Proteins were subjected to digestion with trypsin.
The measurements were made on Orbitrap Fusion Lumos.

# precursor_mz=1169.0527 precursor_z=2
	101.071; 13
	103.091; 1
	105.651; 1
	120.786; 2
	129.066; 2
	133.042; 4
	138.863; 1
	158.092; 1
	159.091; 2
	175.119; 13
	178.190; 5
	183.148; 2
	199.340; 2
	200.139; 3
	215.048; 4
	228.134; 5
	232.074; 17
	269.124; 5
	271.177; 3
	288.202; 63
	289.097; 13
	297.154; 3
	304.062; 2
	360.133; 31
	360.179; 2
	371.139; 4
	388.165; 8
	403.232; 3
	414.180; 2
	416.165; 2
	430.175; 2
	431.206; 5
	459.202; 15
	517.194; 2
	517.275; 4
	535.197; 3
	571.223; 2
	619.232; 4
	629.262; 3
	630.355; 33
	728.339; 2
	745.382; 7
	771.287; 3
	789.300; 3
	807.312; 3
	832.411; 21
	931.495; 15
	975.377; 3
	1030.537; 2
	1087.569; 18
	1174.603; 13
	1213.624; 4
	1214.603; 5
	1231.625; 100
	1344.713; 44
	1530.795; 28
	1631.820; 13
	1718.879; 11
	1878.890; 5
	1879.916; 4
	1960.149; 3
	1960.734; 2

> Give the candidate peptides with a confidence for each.
AC[Carbamidomethyl]QVC[Carbamidomethyl]STWIGSGVVSDLNDLR
Est. probability: 99%
Lower-ranked matches: none found

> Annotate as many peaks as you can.
175.119 -> y1 +R, 288.202 -> y2 +L, 403.232 -> y3 +D, 517.275 -> y4 +N, 630.355 -> y5 +L, 745.382 -> y6 +D, 832.411 -> y7 +S, 931.495 -> y8 +V, 1030.537 -> y9 +V, 1087.569 -> y10 +G, 1174.603 -> y11 +S, 1231.625 -> y12 +G, 1344.713 -> y13 +I, 1530.795 -> y14 +W, 1631.820 -> y15 +T, 1718.879 -> y16 +S, 1878.890 -> y17 +C[Carbamidomethyl], 232.074 -> b2 +AC[Carbamidomethyl], 360.133 -> b3 +Q, 459.202 -> b4 +V, 619.232 -> b5 +C[Carbamidomethyl], 807.312 -> b7 +ST, 158.092 -> y1-NH3, 271.177 -> y2-NH3, 1213.624 -> y12-H2O, 1214.603 -> y12-NH3, 789.300 -> b7-H2O, 975.377 -> b8-H2O, 431.206 -> a4, 200.139 -> internal QV-CO, 228.134 -> internal QV, 289.097 -> internal C[Carbamidomethyl]Q, 388.165 -> internal C[Carbamidomethyl]QV, 535.197 -> internal C[Carbamidomethyl]STW, 101.071 -> immonium Q, 133.042 -> immonium C(cam), 159.091 -> immonium W

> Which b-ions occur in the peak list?
b2, b3, b4, b5 and b7.

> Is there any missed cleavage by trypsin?
Count: 0.